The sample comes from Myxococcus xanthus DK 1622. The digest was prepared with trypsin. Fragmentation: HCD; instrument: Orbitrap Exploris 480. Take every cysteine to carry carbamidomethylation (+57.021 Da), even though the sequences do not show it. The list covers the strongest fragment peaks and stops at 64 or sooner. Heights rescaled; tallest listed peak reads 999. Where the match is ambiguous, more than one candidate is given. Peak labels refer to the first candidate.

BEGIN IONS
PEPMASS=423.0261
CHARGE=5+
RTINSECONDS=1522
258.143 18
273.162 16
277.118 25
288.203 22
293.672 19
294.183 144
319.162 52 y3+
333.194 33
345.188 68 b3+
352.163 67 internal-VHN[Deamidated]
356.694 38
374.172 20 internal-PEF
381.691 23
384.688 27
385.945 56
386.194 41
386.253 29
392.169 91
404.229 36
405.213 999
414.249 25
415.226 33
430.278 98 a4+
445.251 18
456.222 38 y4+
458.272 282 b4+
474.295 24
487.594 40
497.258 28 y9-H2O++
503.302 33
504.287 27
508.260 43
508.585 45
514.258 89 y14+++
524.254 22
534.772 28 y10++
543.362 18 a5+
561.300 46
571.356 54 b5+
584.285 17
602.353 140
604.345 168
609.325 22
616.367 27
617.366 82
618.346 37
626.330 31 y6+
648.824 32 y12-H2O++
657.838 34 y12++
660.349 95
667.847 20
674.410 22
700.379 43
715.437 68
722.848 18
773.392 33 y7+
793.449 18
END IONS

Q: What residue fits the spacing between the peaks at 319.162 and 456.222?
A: Observed 137.060, residue mass 137.059, matched to histidine (H).

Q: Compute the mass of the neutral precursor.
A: Taking the proton mass 1.00728 off the m/z and then multiplying by 5 gives 2110.094 Da.

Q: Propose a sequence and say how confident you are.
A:
* RSTILPEFVGHTFAVHN[Deamidated]GK: 0.90

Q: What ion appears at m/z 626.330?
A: The ion y6+ gives the peak at m/z 626.330; it corresponds to the last 6 residues (AVHNGK), charge 1+.

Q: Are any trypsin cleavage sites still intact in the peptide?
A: Count: 1. Location: after R1.

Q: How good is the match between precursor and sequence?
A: m/z calculated: 423.0265. Resulting error: -0.9 ppm.